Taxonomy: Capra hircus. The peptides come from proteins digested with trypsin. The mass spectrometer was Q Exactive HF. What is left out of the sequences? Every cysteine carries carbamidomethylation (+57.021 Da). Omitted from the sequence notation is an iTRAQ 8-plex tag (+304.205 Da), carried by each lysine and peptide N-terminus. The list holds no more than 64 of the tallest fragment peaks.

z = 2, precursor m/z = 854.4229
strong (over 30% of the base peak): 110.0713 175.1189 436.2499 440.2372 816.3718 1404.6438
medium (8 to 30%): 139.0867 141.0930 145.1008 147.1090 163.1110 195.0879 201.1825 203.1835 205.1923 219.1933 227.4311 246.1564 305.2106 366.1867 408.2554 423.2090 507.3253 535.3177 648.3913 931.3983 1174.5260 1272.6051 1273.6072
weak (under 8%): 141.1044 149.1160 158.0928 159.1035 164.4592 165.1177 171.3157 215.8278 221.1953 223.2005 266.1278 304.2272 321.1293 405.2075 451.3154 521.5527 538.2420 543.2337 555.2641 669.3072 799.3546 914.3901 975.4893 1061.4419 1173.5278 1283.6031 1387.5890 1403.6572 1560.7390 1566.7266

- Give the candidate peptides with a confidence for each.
  MVLEN[+0.9840]FGGDGHAR [0.99]

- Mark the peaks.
  175.1189 -> y1 +R; 246.1564 -> y2 +A; 440.2372 -> y4 +GH; 555.2641 -> y5 +D; 669.3072 -> y7 +GG; 816.3718 -> y8 +F; 931.3983 -> y9 +N[+0.9840]; 1173.5278 -> y11 +LE; 1272.6051 -> y12 +V; 436.2499 -> b1 +M; 535.3177 -> b2 +V; 158.0928 -> y1-NH3; 366.1867 -> y3-NH3; 423.2090 -> y4-NH3; 538.2420 -> y5-NH3; 799.3546 -> y8-NH3; 408.2554 -> a1; 507.3253 -> a2; 195.0879 -> int(GH); 110.0713 -> immonium H; 305.2106 -> tag ion